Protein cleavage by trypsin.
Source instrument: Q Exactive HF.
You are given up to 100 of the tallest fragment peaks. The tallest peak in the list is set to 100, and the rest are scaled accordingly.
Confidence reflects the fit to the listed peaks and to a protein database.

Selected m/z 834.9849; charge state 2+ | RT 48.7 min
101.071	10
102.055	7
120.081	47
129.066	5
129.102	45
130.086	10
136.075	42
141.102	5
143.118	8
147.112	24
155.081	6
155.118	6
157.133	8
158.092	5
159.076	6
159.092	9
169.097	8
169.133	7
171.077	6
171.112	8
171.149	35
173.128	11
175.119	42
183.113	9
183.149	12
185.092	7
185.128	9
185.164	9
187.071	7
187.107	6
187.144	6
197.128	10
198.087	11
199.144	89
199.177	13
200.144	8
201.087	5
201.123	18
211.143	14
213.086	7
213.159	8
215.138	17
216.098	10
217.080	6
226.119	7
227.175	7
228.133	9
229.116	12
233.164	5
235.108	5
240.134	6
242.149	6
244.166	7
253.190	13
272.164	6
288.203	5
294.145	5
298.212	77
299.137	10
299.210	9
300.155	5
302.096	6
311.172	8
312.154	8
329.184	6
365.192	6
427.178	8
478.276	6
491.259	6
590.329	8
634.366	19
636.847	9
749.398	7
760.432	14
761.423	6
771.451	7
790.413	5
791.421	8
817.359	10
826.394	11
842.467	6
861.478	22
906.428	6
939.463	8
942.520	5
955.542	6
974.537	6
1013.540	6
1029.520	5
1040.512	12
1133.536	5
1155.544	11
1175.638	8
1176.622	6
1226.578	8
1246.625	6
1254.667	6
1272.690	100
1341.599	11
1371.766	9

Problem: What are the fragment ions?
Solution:
* 175.12 = y1
* 491.26 = y5
* 590.33 = y6
* 760.43 = y8
* 861.48 = y9
* 1175.64 = y12
* 1272.69 = y13
* 636.85 = y13++
* 1371.77 = y14
* 199.14 = b2
* 298.21 = b3
* 158.09 = y1-NH3
* 1254.67 = y13-H2O
* 171.15 = a2
* 198.09 = int. AGS-H2O
* 216.10 = int. AGS
* 228.13 = int. VAG
* 299.14 = int. PSN
* 311.17 = int. NLT-H2O
* 329.18 = int. NLT

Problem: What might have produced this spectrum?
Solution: VVVVPSNLTGLVAGSTR
Certainty: confident
Alternative assignments: none